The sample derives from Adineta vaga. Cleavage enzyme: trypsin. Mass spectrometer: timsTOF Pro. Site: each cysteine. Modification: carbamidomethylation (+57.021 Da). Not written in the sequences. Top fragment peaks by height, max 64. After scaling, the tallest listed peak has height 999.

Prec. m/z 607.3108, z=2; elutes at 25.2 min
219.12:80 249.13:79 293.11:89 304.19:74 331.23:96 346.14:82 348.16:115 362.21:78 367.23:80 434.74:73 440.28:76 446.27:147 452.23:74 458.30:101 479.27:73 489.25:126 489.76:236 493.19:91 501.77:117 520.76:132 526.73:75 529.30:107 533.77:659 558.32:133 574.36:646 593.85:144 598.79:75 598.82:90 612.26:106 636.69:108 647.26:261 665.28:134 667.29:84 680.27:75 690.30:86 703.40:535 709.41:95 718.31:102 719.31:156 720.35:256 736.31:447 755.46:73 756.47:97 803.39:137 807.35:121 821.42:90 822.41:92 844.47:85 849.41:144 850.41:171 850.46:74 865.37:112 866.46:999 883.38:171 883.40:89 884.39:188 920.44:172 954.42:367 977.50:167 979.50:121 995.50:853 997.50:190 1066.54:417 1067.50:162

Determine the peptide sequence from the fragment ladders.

The neutral mass of the precursor (m/z 607.3108, 2+) is 1212.607 Da.

y-ion ladder, read starting at the C-terminus, from H2O plus a proton (19.018):
y? 331.23: +312.21 = tentatively R + R
y? 446.27: +115.04 = D
y? 574.36: +128.09 = K
y? 703.40: +129.04 = E
y? 866.46: +163.06 = Y
y? 995.50: +129.04 = E
y? 1066.54: +71.04 = A
From the last y ion up to MH+: 147.07 = F

For the b series, read from the N-terminus and start from a proton (1.007):
b? 348.16: +347.15 = a gap that this step does not resolve
b? 883.38: +535.22 = a gap that this step does not resolve
b? 954.42: +71.04 = A
b? 1067.50: +113.08 = L/I
Subtract the last b ion from the whole peptide (MH+, less water): 128.10 = K

The peptide comes out as FAEYEKDALK, calculated mass 1212.603 Da. The mass differences alone cannot distinguish L from I.

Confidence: 99%
Labelled peaks:
mz,ion
331.23,y3
446.27,y4
574.36,y5
703.40,y6
866.46,y7
995.50,y8
1066.54,y9
533.77,y9++
348.16,b3
883.38,b7
954.42,b8
1067.50,b9
977.50,y8-H2O
489.25,y8-H2O++
865.37,b7-H2O
598.79,precursor-NH3++
293.11,int. EY
493.19,int. AEYE